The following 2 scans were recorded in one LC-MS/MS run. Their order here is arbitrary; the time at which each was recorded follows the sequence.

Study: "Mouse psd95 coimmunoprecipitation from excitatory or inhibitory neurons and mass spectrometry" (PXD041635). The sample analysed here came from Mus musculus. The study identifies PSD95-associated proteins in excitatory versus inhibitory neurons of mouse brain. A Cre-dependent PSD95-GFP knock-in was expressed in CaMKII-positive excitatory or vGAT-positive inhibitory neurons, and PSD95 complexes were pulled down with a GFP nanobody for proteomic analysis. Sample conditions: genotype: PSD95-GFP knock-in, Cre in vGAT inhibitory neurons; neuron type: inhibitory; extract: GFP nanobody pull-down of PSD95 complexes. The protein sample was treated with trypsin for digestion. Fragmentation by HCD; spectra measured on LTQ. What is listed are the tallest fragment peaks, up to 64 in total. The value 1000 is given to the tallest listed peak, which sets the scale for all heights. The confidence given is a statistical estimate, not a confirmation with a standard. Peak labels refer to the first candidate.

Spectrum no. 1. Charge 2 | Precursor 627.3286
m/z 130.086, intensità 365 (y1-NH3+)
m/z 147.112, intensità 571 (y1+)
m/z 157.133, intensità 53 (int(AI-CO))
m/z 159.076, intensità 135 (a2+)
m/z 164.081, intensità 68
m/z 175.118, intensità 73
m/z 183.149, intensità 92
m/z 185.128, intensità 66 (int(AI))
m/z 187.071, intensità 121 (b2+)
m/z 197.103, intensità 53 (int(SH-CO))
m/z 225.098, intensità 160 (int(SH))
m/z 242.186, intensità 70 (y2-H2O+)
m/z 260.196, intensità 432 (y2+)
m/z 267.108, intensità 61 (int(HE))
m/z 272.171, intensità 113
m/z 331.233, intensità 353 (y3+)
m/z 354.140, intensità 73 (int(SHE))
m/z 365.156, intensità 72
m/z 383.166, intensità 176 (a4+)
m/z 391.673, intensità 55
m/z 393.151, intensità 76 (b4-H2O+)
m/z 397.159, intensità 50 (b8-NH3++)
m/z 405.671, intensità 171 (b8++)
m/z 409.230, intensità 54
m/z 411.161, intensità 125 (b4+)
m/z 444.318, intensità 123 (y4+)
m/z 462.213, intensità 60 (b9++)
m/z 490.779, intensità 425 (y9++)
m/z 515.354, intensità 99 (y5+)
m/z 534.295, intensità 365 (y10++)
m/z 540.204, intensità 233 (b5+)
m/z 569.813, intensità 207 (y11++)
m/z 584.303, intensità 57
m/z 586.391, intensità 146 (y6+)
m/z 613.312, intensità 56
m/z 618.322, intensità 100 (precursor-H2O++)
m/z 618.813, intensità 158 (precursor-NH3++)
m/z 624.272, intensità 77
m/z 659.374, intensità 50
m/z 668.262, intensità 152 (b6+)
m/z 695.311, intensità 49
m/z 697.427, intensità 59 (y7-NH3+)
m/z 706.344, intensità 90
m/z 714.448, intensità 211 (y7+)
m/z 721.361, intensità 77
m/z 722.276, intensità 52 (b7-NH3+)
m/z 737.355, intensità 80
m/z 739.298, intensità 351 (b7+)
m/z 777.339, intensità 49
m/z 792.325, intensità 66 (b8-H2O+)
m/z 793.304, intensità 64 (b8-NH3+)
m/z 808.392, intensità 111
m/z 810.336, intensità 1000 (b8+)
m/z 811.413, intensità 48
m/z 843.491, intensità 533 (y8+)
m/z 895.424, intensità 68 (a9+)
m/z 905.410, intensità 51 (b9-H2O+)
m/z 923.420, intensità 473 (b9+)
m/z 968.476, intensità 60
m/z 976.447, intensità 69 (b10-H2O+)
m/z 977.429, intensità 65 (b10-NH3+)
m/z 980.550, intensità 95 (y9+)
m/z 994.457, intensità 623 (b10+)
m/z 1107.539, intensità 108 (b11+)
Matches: {"N[Deamidated]ASHEQAAIALK": 0.99}
Recorded at 22.9 min

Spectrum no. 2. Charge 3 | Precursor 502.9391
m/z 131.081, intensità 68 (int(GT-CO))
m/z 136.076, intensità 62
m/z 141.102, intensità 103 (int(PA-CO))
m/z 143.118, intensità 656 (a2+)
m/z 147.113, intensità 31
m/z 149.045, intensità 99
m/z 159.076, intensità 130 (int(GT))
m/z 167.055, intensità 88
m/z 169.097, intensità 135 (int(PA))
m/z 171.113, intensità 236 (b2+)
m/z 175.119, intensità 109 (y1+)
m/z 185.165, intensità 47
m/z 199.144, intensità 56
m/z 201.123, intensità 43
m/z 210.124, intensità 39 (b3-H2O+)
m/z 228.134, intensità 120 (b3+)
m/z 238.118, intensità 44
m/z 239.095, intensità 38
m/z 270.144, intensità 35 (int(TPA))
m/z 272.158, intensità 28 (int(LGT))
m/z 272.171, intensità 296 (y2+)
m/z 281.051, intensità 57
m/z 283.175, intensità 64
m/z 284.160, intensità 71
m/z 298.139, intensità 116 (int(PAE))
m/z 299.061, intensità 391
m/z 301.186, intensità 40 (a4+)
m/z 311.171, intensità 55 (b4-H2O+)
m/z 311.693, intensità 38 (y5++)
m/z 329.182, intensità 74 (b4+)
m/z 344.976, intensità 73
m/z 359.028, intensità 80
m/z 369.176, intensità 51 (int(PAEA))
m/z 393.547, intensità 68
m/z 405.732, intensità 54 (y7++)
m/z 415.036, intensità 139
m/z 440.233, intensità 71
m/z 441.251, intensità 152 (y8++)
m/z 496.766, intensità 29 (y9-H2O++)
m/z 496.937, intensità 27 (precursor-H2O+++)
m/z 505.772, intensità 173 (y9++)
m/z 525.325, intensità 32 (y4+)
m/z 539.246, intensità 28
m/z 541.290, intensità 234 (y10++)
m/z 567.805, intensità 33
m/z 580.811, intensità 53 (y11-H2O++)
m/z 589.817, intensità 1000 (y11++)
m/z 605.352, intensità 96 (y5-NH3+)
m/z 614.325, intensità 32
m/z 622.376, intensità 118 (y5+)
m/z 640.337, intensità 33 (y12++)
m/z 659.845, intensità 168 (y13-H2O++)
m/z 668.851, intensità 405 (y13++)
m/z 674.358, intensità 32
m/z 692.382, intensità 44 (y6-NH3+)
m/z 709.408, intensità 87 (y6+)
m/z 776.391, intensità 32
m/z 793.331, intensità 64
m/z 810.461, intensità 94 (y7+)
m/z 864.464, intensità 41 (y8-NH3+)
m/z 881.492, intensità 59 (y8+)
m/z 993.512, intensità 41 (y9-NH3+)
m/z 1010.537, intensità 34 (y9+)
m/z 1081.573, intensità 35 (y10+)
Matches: {"GLGTPAEATSPPRPR": 0.99}
Recorded at 19.2 min